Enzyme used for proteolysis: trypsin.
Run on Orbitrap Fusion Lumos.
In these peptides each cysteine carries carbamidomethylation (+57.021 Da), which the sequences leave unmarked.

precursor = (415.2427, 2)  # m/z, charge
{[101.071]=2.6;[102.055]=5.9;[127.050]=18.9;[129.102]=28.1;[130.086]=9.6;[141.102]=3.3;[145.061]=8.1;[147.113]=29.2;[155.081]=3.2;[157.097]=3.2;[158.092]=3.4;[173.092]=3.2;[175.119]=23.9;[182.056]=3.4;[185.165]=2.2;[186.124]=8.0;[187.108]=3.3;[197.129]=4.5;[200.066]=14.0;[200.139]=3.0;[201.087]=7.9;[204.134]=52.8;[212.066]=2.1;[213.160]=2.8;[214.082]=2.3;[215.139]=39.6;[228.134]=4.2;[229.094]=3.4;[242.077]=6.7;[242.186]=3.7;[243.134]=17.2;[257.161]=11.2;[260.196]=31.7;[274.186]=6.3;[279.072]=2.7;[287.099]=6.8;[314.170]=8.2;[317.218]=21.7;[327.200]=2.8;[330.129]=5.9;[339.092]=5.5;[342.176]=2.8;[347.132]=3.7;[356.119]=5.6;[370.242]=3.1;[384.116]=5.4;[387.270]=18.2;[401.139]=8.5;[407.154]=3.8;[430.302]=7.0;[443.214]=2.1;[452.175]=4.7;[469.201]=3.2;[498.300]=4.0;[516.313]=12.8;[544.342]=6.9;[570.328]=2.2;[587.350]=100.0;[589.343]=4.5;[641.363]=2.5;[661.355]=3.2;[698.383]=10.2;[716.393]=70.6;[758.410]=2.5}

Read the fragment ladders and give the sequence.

Neutral precursor mass: 828.471 Da, from m/z 415.2427 at charge 2+.

y series, read from the C-terminus, starting from water plus a proton (19.018):
y1 175.119: +156.101 = R
y2 274.186: +99.067 = V
y3 387.270: +113.084 = L/I
y4 516.313: +129.043 = E
y5 587.350: +71.037 = A
y6 716.393: +129.043 = E
Taking the last y ion from MH+ leaves 113.09 = L/I

b series from the N-terminal end, starting value H+ (1.007):
b2 243.134: +242.127 = a gap that could be E + L/I, or K + N
b3 314.170: +71.036 = A
b4 443.214: +129.044 = E
What is left from the last b ion to MH+ less water: 368.25 = a gap, left open

The assignment is IEAEIVR, and calculation gives its mass as 828.471 Da. The steps do not tell L from I, so the letters chosen there are not shown by the ladders.

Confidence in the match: almost certain
Peaks accounted for: [(102.055, "immonium E"), (158.092, "y1-NH3"), (173.092, "EA-CO internal"), (175.119, "y1"), (185.165, "IV-CO internal"), (201.087, "EA internal"), (213.160, "IV internal"), (215.139, "a2"), (243.134, "b2"), (257.161, "y2-NH3"), (274.186, "y2"), (314.170, "b3"), (330.129, "EAE internal"), (370.242, "y3-NH3"), (387.270, "y3"), (443.214, "b4"), (498.300, "y4-H2O"), (516.313, "y4"), (570.328, "y5-NH3"), (587.350, "y5"), (698.383, "y6-H2O"), (716.393, "y6")]